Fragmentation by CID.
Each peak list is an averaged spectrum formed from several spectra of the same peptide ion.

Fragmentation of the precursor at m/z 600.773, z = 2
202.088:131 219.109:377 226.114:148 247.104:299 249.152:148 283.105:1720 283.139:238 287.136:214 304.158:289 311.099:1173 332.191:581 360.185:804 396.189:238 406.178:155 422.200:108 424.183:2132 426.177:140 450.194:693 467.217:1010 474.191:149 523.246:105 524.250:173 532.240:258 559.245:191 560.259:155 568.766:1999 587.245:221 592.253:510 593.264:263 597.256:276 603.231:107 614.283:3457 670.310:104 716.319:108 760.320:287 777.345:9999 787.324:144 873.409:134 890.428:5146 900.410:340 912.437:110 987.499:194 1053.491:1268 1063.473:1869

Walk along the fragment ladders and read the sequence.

The 2+ precursor at m/z 600.773 corresponds to a neutral mass of 1199.531 Da.

Beginning at water plus a proton (19.018), read the y ions from the C-terminus:
y2 304.158: +285.140 = a gap consistent with E + R, or V + W
y3 467.217: +163.059 = Y
y4 614.283: +147.066 = F
y5 777.345: +163.062 = Y
y6 890.428: +113.083 = L/I
y7 1053.491: +163.063 = Y
Intact peptide (MH+) less the final y ion: 147.05 = M(+15.99)

b ladder, read from the N-terminal end, beginning with a proton (1.007):
b2 311.099: +310.092 = a gap consistent with M(+15.99) + Y
b3 424.183: +113.084 = L/I
b4 587.245: +163.062 = Y

Sequence with mass gaps: M[Oxidation]YLYFY{285.140}. I and L are not distinguished.

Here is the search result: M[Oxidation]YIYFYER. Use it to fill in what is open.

285.140 Da is ER, whose residues add up to 285.144.
Calculated mass 1199.532 Da; observed 1199.531 Da.

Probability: 99%
What each peak is: b2-CH4SO 247.104 | a2 283.105 | y2 304.158 | b2 311.099 | b3-CH4SO 360.185 | a3 396.189 | b3-H2O 406.178 | b3 424.183 | y3-NH3 450.194 | y3 467.217 | int. YFY 474.191 | b4-CH4SO 523.246 | a4 559.245 | p-CH4SO²⁺ 568.766 | b4 587.245 | p-NH3²⁺ 592.253 | y4-NH3 597.256 | int. YFYE 603.231 | y4 614.283 | b5-CH4SO 670.310 | y5-NH3 760.320 | y5 777.345 | y6-NH3 873.409 | y6 890.428 | y7 1053.491